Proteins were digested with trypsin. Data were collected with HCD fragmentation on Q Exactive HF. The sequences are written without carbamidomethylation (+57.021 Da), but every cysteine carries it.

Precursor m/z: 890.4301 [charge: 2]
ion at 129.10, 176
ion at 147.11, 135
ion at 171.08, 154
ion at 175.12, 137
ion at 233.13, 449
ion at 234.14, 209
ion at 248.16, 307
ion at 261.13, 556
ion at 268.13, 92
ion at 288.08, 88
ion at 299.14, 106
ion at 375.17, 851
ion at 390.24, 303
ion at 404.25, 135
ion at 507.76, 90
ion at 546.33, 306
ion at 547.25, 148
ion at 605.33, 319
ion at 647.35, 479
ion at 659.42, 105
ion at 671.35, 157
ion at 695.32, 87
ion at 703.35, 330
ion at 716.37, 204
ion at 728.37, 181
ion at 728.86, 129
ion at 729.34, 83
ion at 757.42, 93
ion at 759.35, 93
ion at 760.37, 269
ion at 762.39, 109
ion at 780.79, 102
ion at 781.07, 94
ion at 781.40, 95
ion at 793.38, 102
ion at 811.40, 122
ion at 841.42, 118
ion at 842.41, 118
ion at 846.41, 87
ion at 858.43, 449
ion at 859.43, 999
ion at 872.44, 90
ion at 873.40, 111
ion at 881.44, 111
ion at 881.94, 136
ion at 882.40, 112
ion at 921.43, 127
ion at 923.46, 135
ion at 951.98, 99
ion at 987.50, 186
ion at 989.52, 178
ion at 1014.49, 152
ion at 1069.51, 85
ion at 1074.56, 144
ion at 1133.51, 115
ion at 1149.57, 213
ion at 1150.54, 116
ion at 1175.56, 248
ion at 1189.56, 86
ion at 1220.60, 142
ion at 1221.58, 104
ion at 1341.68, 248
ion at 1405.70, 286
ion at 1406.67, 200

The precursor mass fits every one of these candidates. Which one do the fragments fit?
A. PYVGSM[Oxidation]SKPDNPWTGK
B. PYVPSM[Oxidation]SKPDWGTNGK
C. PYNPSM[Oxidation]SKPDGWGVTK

C: PYNPSM[Oxidation]SKPDGWGVTK. b and y ions matched in the spectrum: 3 for A, 3 for B and 15 for C.

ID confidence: very likely
Peak annotations:
147.11: y1
248.16: y2
404.25: y4
647.35: y6
762.39: y7
859.43: y8
1074.56: y10
1221.58: y11
1405.70: y13
703.35: y13^2
760.37: y14^2
261.13: b2
375.17: b3
921.43: b8
1133.51: b10
129.10: y1-H2O
841.42: y8-H2O
842.41: y8-NH3
1341.68: y13-CH4SO
671.35: y13-CH4SO^2
728.37: y14-CH4SO^2
1069.51: b10-CH4SO
233.13: a2
858.43: precursor-CH4SO^2
881.44: precursor-H2O^2
299.14: int NPS
881.94: precursor-H2O^2 M+1